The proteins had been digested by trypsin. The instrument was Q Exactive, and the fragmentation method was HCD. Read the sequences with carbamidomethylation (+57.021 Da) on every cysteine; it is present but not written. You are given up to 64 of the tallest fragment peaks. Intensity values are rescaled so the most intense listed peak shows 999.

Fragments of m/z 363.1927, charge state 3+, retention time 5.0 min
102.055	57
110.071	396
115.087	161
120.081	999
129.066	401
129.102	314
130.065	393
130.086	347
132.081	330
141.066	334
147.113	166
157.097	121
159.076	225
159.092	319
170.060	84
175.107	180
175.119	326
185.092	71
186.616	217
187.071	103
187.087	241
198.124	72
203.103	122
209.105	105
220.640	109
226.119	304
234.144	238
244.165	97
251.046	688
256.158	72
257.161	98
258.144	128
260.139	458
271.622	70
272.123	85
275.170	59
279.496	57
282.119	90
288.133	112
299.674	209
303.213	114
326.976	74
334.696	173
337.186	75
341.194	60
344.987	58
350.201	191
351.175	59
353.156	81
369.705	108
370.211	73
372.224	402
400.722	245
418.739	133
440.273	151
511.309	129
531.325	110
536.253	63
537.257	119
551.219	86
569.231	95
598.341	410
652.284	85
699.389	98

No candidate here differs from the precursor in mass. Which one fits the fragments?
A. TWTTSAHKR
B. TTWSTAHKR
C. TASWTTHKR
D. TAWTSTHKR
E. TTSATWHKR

Choice A, TWTTSAHKR.

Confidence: 99%
Assigned peaks: 175.119 y1+ +R; 303.213 y2+ +K; 440.273 y3+ +H; 220.640 y3++; 511.309 y4+ +A; 256.158 y4++; 598.341 y5+ +S; 299.674 y5++; 699.389 y6+ +T; 350.201 y6++; 400.722 y7++ +T; 288.133 b2+ +TW; 341.194 y6-H2O++; 260.139 a2+; 110.071 imm(H); 159.092 imm(W)